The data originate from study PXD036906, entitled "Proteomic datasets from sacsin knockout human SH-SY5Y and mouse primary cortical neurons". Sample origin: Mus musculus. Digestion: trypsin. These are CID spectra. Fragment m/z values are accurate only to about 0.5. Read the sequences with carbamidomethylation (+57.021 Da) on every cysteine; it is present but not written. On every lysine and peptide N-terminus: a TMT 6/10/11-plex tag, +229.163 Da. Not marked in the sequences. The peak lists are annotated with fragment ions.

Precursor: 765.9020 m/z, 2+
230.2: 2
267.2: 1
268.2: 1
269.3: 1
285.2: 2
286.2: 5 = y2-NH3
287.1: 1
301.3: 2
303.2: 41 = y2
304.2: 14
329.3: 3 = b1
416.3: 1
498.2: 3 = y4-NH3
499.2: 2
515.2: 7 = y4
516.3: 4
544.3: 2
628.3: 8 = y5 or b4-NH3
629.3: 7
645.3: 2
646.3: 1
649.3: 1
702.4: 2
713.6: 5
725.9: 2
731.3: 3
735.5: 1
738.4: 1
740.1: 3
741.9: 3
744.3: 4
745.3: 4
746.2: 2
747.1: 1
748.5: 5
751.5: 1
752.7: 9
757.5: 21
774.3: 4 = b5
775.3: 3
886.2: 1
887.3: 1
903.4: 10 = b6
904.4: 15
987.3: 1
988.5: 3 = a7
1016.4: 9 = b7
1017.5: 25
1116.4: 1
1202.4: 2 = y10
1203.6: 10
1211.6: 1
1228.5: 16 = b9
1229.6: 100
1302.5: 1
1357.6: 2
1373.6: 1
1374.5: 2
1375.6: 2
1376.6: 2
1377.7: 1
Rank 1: VSQTEEIPDQR
Confidence: firm
Molecular formula: C61[13C]4H108N17[15N]O24
Cleavages seen: 5 of 10
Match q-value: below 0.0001
From protein: Calmodulin-regulated spectrin-associated protein 1 (Camsap1, A2AHC3)
Protein positions: 430-440